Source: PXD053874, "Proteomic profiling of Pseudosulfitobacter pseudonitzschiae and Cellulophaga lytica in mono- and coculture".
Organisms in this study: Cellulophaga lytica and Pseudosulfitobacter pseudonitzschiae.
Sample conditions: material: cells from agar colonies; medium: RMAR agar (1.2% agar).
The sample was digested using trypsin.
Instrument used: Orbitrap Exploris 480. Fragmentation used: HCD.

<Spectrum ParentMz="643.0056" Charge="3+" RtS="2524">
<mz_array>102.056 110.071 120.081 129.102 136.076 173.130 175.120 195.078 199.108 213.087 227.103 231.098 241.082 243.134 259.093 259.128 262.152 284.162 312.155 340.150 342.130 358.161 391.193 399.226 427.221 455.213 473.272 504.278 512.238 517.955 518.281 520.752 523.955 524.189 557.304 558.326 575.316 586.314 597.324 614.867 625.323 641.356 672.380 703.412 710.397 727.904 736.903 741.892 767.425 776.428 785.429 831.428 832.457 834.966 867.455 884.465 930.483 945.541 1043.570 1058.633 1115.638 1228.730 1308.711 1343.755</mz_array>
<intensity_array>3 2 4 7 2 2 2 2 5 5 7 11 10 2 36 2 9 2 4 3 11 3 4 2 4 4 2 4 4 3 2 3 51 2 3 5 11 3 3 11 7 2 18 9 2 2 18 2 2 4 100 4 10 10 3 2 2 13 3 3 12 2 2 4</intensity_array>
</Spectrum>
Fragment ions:
175.120  y1
262.152  y2
391.193  y3
504.278  y4
575.316  y5
703.412  y6
832.457  y7
945.541  y8
473.272  y8(2+)
1058.633  y9
1115.638  y10
558.326  y10(2+)
1228.730  y11
614.867  y11(2+)
1343.755  y12
672.380  y12(2+)
736.903  y13(2+)
785.429  y14(2+)
523.955  y14(3+)
834.966  y15(2+)
259.093  b2
358.161  b3
455.213  b4
557.304  y5-H2O
727.904  y13-H2O(2+)
776.428  y14-H2O(2+)
241.082  b2-H2O
340.150  b3-H2O
102.056  a1
231.098  a2
427.221  a4
199.108  int PE-CO
227.103  int PE
243.134  int LE
342.130  int PED
399.226  int DLGL
512.238  int PEDLG
625.323  int PEDLGL
First choice: EEVPEDLGLLEKAIESR, very high
Modified residues: none; Chemical formula: C83H139N21O31; Intensity explained: 86%; Cleavages seen: 15 of 16; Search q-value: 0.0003; Source protein: Hpt domain protein (Celly_0483, F0R9J6); Species: Cellulophaga lytica; Cleavage: one end was not made by the enzyme; Order taken from the database: none